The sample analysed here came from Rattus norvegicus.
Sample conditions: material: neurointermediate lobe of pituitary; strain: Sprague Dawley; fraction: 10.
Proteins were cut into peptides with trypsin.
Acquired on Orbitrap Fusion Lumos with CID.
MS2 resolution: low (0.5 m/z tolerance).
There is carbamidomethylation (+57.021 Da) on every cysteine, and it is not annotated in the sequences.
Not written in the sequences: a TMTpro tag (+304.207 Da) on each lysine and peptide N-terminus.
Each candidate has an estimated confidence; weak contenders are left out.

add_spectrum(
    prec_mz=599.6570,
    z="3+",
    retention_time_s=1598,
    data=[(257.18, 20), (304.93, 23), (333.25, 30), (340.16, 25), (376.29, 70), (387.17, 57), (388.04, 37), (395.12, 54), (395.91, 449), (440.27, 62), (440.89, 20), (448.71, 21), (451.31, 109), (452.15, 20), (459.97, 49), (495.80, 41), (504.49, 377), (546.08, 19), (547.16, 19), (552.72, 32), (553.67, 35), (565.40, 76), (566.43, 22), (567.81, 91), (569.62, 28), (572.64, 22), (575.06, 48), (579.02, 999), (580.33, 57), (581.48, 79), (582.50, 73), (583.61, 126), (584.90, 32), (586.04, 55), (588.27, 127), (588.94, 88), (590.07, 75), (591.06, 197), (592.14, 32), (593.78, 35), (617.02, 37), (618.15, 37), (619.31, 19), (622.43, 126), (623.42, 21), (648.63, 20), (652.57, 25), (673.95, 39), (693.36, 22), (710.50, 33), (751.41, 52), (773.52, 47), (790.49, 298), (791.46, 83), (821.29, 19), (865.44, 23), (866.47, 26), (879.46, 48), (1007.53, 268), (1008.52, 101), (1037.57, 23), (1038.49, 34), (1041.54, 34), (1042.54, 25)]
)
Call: ASQCQQPAGNK
Confidence in the match: 99%
Alternative assignments: nothing close
Modified residues: only the fixed ones; Elemental formula: C62[13C]14H127N19[15N]4O24S; Mass error: -0.2 ppm; Matched intensity: 46%; Cleavages seen: 8 of 10; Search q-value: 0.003; From protein: Adenylyl cyclase-associated protein 1 (Cap1, Q08163); Protein positions: 89-99; Neutral mass: 1795.949 Da; Cleavage: one end was not made by the enzyme
Assigned peaks: 376.29 -> b1+ | 395.91 -> y5++ | 440.27 -> b5++ | 451.31 -> y1+ | 452.15 -> y1+ isotope | 459.97 -> y6++ | 504.49 -> b6++ | 565.40 -> y2+ | 566.43 -> y2+ isotope | 588.27 -> b8++ | 622.43 -> y3+ | 623.42 -> y3+ isotope | 673.95 -> b10++ | 693.36 -> y4+ | 751.41 -> b4+ | 790.49 -> y5+ | 791.46 -> y5+ isotope | 879.46 -> b5+ | 1007.53 -> b6+ | 1008.52 -> b6+ isotope